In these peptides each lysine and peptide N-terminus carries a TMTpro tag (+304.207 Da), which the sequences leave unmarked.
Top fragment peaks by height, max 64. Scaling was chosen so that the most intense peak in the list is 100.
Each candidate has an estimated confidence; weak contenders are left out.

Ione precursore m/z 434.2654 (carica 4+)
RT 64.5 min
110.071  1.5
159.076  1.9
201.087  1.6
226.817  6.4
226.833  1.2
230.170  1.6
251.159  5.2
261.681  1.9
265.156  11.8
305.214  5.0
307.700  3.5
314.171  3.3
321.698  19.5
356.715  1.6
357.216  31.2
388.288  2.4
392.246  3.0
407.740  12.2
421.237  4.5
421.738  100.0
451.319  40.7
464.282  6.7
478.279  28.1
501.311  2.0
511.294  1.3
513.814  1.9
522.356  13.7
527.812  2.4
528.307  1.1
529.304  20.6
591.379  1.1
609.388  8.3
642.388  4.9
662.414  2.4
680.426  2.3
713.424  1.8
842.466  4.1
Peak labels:
imm. H 110.071
int AS 159.076
int AE 201.087
y2²⁺ 261.681
b2²⁺ 265.156
tag ion 305.214
int LAE 314.171
b3²⁺ 321.698
b4²⁺ 357.216
b1 392.246
b5²⁺ 421.738
y1 451.319
b6²⁺ 478.279
a2 501.311
b2-H2O 511.294
y2 522.356
b7²⁺ 527.812
b2 529.304
y3-H2O 591.379
y3 609.388
b3 642.388
y4-H2O 662.414
y4 680.426
b4 713.424
b5 842.466
First choice: SHLAELVASAK (99%)
Mods: only the fixed ones; Theoretical neutral mass: 1733.0333 Da; Cleavages seen: 10 of 10; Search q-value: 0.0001; Order not shown by the fragments: none

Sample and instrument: Digestion protease: trypsin. Spectrometer: Orbitrap Fusion Lumos.